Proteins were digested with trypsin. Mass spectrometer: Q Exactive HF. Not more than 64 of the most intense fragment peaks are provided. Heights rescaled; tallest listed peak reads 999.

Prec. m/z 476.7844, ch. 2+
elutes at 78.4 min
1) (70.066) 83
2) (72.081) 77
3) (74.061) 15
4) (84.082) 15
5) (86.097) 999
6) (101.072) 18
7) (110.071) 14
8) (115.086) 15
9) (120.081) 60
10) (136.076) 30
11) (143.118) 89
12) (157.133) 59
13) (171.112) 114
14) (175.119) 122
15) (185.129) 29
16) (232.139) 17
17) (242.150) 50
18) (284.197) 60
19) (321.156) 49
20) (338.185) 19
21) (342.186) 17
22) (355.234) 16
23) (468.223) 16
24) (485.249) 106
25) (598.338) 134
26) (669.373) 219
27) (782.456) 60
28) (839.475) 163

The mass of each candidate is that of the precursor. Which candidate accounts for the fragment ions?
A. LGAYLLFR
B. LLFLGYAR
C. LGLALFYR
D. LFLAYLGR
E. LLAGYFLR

Choose C, LGLALFYR. Matched b and y ions stand at 5 for A, 2 for B, 10 for C, 3 for D and 4 for E.

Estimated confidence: 99%
Explained peaks: imm L/I at 86.097, y5 at 669.373, y7 at 839.475, y4 at 598.338, y1 at 175.119, b2 at 171.112, y3 at 485.249, a2 at 143.118, imm F at 120.081, y6 at 782.456, b3 at 284.197, int LA-CO at 157.133, int GLA at 242.150, y2-NH3 at 321.156, imm Y at 136.076, int LA at 185.129, y2 at 338.185, y3-NH3 at 468.223, b4 at 355.234